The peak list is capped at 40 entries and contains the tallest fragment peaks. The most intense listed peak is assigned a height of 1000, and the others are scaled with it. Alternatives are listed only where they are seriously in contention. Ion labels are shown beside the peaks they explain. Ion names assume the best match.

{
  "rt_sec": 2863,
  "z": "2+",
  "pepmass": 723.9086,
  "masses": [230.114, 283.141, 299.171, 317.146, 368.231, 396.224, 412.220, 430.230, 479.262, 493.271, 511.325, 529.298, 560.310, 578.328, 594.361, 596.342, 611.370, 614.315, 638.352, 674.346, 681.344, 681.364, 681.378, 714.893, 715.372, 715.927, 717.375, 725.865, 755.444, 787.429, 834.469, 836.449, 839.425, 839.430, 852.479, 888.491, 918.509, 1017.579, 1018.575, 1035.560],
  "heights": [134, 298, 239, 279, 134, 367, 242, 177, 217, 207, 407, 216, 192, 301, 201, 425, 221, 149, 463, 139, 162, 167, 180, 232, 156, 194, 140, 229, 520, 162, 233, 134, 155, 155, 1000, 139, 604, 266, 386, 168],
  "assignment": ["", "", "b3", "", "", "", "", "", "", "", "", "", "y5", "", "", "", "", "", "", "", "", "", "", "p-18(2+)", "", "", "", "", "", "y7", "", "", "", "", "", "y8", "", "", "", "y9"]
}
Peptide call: NALLFTNLGTVQR (good, 90%)
Mods: none
Formula: C64H107N19O19
Matched intensity: 11%
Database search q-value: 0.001
Observed mass: 1445.803 Da

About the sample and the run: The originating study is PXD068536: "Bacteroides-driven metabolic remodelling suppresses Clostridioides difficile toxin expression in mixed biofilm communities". The sample comes from Phocaeicola dorei CL02T00C15. The study asks how Bacteroides species change Clostridioides difficile toxin expression in mixed biofilms. Proteomics compares Phocaeicola (Bacteroides) dorei biofilms grown alone with biofilms co-cultured with C. difficile, three biological replicates each. Recorded for this sample: strain: CL02T00C15; medium: SAB+ broth. Proteins were subjected to digestion with trypsin. Mass spectrometer: timsTOF Pro.